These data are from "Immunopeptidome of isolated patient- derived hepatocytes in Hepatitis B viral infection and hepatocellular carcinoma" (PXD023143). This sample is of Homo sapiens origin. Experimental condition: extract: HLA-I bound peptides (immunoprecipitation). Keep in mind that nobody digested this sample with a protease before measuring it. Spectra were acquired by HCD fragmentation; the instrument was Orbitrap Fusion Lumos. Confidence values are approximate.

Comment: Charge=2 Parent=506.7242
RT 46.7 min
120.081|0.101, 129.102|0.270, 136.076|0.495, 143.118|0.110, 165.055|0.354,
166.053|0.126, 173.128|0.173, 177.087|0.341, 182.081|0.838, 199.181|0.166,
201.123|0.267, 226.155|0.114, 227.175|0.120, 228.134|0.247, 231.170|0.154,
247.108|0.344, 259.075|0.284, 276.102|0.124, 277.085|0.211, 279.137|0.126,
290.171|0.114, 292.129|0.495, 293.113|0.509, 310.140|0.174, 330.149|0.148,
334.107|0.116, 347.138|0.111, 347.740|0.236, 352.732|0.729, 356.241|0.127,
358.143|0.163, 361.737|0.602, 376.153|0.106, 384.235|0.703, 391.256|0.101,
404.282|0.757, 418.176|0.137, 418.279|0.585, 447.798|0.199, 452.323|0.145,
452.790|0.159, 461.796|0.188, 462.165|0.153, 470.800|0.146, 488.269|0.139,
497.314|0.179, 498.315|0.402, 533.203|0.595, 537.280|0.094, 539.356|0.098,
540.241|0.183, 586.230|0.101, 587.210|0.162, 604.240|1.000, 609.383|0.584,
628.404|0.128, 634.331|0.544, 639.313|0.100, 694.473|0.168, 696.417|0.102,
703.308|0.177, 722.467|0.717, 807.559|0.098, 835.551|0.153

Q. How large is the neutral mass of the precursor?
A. The m/z less the proton mass (1.00728), all multiplied by 2, is 1011.434 Da.

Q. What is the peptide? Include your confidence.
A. {"DAM(+15.99)QAAVQY": "firm"}

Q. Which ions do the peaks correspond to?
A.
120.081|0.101 [?], 129.102|0.270 [?], 136.076|0.495 [Y immonium], 143.118|0.110 [?], 165.055|0.354 [?],
166.053|0.126 [?], 173.128|0.173 [?], 177.087|0.341 [?], 182.081|0.838 [y(1)], 199.181|0.166 [?],
201.123|0.267 [?], 226.155|0.114 [?], 227.175|0.120 [?], 228.134|0.247 [?], 231.170|0.154 [?],
247.108|0.344 [?], 259.075|0.284 [?], 276.102|0.124 [?], 277.085|0.211 [?], 279.137|0.126 [?],
290.171|0.114 [?], 292.129|0.495 [y(2)-H2O], 293.113|0.509 [y(2)-NH3], 310.140|0.174 [y(2)], 330.149|0.148 [?],
334.107|0.116 [b(3)], 347.138|0.111 [internal AM(+15.99)Q], 347.740|0.236 [?], 352.732|0.729 [?], 356.241|0.127 [?],
358.143|0.163 [?], 361.737|0.602 [?], 376.153|0.106 [?], 384.235|0.703 [?], 391.256|0.101 [?],
404.282|0.757 [?], 418.176|0.137 [internal AM(+15.99)QA], 418.279|0.585 [?], 447.798|0.199 [?], 452.323|0.145 [?],
452.790|0.159 [?], 461.796|0.188 [?], 462.165|0.153 [b(4)], 470.800|0.146 [?], 488.269|0.139 [?],
497.314|0.179 [?], 498.315|0.402 [?], 533.203|0.595 [b(5)], 537.280|0.094 [?], 539.356|0.098 [?],
540.241|0.183 [b(6)-CH4SO], 586.230|0.101 [b(6)-H2O], 587.210|0.162 [b(6)-NH3], 604.240|1.000 [b(6)], 609.383|0.584 [?],
628.404|0.128 [?], 634.331|0.544 [?], 639.313|0.100 [b(7)-CH4SO], 694.473|0.168 [?], 696.417|0.102 [?],
703.308|0.177 [b(7)], 722.467|0.717 [?], 807.559|0.098 [?], 835.551|0.153 [?]

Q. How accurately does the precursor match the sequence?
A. Calc. m/z 506.7238, error +0.7 ppm.